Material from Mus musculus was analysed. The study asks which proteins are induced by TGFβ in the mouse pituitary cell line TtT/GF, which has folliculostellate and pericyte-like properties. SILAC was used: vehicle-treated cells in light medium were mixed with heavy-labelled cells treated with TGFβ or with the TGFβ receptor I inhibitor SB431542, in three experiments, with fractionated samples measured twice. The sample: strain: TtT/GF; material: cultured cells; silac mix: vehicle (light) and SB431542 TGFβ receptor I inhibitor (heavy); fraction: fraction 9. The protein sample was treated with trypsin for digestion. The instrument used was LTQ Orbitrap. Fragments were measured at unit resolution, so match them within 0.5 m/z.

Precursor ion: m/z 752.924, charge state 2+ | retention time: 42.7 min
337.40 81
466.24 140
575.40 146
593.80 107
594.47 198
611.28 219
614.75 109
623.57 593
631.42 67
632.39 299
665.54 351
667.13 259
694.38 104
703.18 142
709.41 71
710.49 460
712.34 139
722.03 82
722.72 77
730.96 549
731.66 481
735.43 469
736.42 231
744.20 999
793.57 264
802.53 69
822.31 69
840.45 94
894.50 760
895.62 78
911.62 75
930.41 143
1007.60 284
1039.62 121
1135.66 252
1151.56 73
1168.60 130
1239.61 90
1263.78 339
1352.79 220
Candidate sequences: {"LQQQLTQAQEALK(+6.02)": "confident, 99%"}
Chemical formula: C58[13C]6H111N19O22
Monoisotopic mass: 1503.8352 Da
Intensity explained: 63%
Backbone bonds with an ion: 11 of 12
From protein: Transducin beta-like protein 2 (Tbl2, Q9R099)
Residues: 423-435
Residues the ladder does not order: L1-Q2
Labelled peaks:
mz,ion
744.20,parent-H2O++
894.50,y8
623.57,y11-H2O++
665.54,y6
1263.78,y11
632.39,y11++
1007.60,y9
793.57,y7
1135.66,y10
1352.79,b12
611.28,b5
594.47,y5
466.24,y4
712.34,b6
1168.60,b10
1039.62,b9
694.38,b6-H2O
840.45,b7
1239.61,b11
337.40,y3
895.62,y8 13C
911.62,b8
1151.56,b10-NH3
822.31,b7-H2O